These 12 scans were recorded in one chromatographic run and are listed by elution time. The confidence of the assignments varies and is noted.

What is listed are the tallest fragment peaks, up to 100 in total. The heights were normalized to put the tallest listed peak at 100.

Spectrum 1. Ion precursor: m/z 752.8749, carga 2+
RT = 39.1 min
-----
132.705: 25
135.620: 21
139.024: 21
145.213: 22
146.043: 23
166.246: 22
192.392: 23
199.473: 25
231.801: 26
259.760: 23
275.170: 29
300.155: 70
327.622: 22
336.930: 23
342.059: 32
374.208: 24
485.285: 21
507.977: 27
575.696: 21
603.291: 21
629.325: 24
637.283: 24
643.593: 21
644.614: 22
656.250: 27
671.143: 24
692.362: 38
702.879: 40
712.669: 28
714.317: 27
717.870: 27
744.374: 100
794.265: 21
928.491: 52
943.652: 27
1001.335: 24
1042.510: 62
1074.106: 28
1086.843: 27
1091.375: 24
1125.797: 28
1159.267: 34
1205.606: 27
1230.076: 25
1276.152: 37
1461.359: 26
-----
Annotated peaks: 275.170: y2; 692.362: y6; 928.491: y8; 1205.606: y10; 603.291: y10(2+); 300.155: b2; 714.317: b5; 1042.510: b8; 744.374: p-17(2+)
Potential peptides:
- AK[+100.0160]YNHVQTSTQK	very high
Modified residues: succinylation on K2
Error: +2.3 ppm

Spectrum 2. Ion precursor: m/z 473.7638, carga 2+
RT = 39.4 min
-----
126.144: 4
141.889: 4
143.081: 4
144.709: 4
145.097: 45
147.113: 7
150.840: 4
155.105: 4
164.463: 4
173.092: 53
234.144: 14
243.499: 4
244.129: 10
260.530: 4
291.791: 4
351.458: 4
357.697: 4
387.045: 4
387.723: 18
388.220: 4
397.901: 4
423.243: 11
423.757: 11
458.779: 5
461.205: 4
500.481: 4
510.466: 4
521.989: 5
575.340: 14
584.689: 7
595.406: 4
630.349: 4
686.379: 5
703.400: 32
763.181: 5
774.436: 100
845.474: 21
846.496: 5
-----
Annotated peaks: 147.113: y1; 234.144: y2; 575.340: y4; 703.400: y5; 774.436: y6; 387.723: y6(2+); 845.474: y7; 423.243: y7(2+); 173.092: b2; 244.129: b3; 686.379: y5-17; 145.097: a2; 143.081: int. AA
Potential peptides:
- TAAQK[+100.0160]ISK	very high
Modified residues: succinylation on K5
Error: -0.1 ppm
Taxon: Saccharomyces cerevisiae

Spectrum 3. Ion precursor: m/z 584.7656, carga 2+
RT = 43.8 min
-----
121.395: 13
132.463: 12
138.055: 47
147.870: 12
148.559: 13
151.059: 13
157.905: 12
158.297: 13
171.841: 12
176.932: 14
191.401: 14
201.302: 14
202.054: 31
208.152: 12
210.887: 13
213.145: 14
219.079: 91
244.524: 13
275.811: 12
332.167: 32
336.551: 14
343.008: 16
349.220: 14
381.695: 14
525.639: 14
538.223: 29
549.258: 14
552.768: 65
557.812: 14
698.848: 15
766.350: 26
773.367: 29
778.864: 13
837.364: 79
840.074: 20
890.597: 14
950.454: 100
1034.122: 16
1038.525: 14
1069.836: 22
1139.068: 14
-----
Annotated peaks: 538.223: y4; 837.364: y6; 950.454: y7; 219.079: b2; 332.167: b3; 773.367: y6-64; 552.768: p-64(2+)
Potential peptides:
- AM[+15.9949]IAK[+100.0160]DEM[+15.9949]K	moderate
- AM[+15.9949]IAKDEM[+15.9949]K[+100.0160]	very low
Taxon: Saccharomyces cerevisiae

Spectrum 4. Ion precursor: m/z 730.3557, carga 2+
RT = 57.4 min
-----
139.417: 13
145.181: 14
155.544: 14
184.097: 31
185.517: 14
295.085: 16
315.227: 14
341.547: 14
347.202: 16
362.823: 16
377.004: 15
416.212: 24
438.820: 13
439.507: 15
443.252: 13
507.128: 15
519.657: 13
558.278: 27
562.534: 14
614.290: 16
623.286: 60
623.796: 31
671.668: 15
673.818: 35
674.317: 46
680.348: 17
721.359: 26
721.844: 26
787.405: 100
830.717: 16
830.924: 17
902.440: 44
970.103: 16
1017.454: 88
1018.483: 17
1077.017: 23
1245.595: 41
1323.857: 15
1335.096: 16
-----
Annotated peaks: 347.202: y3; 787.405: y7; 902.440: y8; 1017.454: y9; 1245.595: y10; 623.286: y10(2+); 673.818: y11(2+); 443.252: b3; 558.278: b4; 614.290: y10-18(2+); 721.359: p-18(2+); 721.844: p-17(2+); 674.317: y11(2+) isotope
Potential peptides:
- LTK[+100.0160]DDPSQQATR	very high
Modified residues: succinylation on K3
Error: +1.2 ppm

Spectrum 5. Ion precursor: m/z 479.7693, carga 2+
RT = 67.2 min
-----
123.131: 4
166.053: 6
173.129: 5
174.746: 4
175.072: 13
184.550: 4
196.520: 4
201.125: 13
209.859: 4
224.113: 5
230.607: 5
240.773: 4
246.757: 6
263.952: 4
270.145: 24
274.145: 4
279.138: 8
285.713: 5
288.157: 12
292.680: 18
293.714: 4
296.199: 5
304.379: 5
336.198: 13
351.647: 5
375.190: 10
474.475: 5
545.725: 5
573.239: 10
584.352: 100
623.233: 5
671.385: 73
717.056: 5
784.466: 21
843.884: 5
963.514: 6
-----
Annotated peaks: 584.352: y5; 292.680: y5(2+); 671.385: y6; 336.198: y6(2+); 784.466: y7; 175.072: b2; 288.157: b3; 375.190: b4; 270.145: b3-18; 173.129: int. SL-28; 201.125: int. SL
Potential peptides:
- SSLSPLAQR	high
Modified residues: none
Error: -0.3 ppm
Taxon: Saccharomyces cerevisiae

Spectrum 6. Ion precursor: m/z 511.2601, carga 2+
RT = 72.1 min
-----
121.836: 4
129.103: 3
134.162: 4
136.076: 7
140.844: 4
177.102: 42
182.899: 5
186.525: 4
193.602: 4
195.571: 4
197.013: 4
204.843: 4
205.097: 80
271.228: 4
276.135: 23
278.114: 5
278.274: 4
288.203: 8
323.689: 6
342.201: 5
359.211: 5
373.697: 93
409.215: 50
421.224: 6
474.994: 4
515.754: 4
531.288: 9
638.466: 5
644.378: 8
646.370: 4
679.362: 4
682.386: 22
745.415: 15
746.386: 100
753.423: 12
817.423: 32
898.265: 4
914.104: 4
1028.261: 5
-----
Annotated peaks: 421.224: y3; 746.386: y5; 373.697: y5(2+); 817.423: y6; 409.215: y6(2+); 205.097: b2; 276.135: b3; 682.386: y5-64; 753.423: y6-64; 177.102: a2
Potential peptides:
- GFAPK[+100.0160]VM[+15.9949]R	moderate

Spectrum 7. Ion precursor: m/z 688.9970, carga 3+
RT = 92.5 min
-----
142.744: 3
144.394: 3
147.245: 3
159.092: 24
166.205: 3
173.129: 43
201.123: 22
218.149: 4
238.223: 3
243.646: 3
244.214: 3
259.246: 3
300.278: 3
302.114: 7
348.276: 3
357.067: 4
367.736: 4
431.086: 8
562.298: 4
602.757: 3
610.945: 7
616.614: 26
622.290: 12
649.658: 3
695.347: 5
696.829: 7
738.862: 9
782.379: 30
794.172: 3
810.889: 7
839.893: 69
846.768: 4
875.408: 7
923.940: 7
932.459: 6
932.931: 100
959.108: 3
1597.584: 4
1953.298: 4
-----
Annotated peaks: 218.149: y2; 695.347: y11(2+); 738.862: y12(2+); 782.379: y13(2+); 839.893: y14(2+); 932.931: y15(2+); 622.290: y15(3+); 201.123: b2; 173.129: a2; 302.114: int. WD; 159.092: Imm-W
Potential peptides:
- SLWDSSEK[+100.0160]DNSQKIEAK	very low
- SLWDSSEKDNSQK[+100.0160]IEAK	very low
- SLWDSSEKDNSQKIEAK[+100.0160]	very low
Taxon: Saccharomyces cerevisiae

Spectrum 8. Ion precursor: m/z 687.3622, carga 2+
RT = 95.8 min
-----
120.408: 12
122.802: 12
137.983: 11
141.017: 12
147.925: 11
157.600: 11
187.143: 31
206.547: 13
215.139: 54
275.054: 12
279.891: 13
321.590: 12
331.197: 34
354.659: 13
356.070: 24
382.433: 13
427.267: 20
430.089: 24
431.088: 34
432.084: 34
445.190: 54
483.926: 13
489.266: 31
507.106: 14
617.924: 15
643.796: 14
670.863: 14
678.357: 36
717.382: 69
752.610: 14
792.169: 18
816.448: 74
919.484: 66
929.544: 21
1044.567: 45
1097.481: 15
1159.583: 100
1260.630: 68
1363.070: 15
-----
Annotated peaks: 489.266: y4; 717.382: y5; 816.448: y6; 929.544: y7; 1044.567: y8; 1159.583: y9; 1260.630: y10; 215.139: b2; 445.190: b4; 187.143: a2; 678.357: p-18(2+)
Potential peptides:
- ITDDLVK[+100.0160]NVEK	very high
Modified residues: succinylation on K7
Error: +0.9 ppm
Taxon: Saccharomyces cerevisiae

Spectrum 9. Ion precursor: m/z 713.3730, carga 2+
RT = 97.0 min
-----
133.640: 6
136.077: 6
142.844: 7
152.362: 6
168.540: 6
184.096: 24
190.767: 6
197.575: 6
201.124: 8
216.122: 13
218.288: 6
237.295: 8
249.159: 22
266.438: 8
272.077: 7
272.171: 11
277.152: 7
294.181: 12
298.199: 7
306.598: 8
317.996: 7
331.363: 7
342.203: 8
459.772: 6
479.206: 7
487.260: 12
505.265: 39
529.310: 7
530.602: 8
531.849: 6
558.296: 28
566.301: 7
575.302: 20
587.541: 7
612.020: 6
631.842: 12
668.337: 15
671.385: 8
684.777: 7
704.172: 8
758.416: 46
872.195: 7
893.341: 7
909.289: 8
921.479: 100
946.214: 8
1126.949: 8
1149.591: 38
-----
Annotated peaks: 272.171: y2; 487.260: y4; 558.296: y5; 671.385: y6; 758.416: y7; 921.479: y8; 1149.591: y9; 575.302: y9(2+); 631.842: y10(2+); 277.152: b2; 505.265: b3; 668.337: b4; 566.301: y9-18(2+); 249.159: a2; 201.124: int. SI; 342.203: int. LK[+100.0160]; 136.077: Imm-Y
Potential peptides:
- YLK[+100.0160]YSIASQPR	very high
Modified residues: succinylation on K3
Error: +1.0 ppm
Taxon: Saccharomyces cerevisiae

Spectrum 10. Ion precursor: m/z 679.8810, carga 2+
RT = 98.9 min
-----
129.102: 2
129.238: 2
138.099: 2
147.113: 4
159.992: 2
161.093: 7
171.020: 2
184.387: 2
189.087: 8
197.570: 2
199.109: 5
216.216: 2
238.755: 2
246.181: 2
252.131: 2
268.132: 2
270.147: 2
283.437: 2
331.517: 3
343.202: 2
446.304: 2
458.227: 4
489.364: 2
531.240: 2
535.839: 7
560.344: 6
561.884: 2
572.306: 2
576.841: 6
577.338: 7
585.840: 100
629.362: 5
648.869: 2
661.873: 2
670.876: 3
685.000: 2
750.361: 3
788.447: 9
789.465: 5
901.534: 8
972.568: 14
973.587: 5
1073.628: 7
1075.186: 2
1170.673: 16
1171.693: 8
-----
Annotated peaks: 147.113: y1; 246.181: y2; 446.304: y4; 560.344: y5; 788.447: y6; 901.534: y7; 972.568: y8; 1073.628: y9; 1170.673: y10; 585.840: y10(2+); 629.362: y11(2+); 189.087: b2; 458.227: b5; 129.102: y1-18; 576.841: y10-18(2+); 577.338: y10-17(2+); 268.132: b3-18; 161.093: a2; 670.876: p-18(2+); 199.109: int. PT; 270.147: int. PTA
Potential peptides:
- TSPTAIK[+100.0160]NSIVK	very high
Modified residues: succinylation on K7
Error: +1.6 ppm
Taxon: Saccharomyces cerevisiae

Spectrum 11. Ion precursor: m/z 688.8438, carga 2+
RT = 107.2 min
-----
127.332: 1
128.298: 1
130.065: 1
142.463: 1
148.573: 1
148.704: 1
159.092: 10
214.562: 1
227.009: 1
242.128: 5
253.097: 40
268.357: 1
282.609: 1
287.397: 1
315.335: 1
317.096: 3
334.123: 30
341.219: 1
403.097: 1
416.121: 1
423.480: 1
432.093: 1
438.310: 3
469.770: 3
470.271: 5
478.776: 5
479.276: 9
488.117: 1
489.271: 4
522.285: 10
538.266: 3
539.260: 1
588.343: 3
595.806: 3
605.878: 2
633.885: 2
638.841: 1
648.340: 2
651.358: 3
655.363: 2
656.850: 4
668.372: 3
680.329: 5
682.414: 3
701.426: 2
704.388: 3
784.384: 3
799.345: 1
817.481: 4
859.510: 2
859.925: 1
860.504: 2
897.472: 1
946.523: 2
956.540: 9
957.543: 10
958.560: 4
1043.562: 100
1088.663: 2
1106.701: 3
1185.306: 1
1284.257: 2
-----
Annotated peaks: 704.388: y5; 817.481: y6; 946.523: y7; 1043.562: y8; 522.285: y8(2+); 595.806: y9(2+); 334.123: b2; 656.850: p-64(2+); 680.329: p-17(2+); 159.092: Imm-W
Potential peptides:
- WM[+15.9949]PELSKEIK[+100.0160]	high
- WM[+15.9949]PELSK[+100.0160]EIK	very low
Modified residues: oxidation on M2 and succinylation on K10
Error: +2.7 ppm
Taxon: Saccharomyces cerevisiae

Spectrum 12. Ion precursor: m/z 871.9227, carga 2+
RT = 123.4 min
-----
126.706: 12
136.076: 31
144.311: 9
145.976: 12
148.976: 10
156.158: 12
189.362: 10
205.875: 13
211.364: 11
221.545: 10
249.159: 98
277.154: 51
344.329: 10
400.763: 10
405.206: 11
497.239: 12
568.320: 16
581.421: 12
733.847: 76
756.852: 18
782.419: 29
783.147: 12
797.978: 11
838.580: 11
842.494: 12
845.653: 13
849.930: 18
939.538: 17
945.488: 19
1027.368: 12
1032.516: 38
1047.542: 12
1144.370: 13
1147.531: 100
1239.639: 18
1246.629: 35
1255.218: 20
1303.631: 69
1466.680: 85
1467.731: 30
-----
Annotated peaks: 782.419: y5; 945.488: y6; 1032.516: y7; 1147.531: y8; 1303.631: y10; 1466.680: y11; 733.847: y11(2+); 277.154: b2; 497.239: b4; 249.159: a2; 136.076: Imm-Y
Potential peptides:
- YIYGVDSYFM[+15.9949]KIK[+100.0160]	moderate
- YIYGVDSYFM[+15.9949]K[+100.0160]IK	very low
Taxon: Saccharomyces cerevisiae

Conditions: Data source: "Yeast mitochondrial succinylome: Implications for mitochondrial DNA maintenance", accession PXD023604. Sampled organism(s): Saccharomyces cerevisiae. The study maps lysine succinylation of proteins in purified mitochondria of Saccharomyces cerevisiae. Mitoplasts from wild type and an LSC1 deletion strain (succinyl-CoA ligase subunit) were analysed in biological triplicates, with anti-succinyllysine enrichment and a protein background aliquot. The sample: material: mitochondria (mitoplasts); genotype: wild type; extract: anti-succinyllysine enrichment. Protein cleavage by trypsin. Acquisition details: instrument LTQ Orbitrap Elite, fragmentation HCD.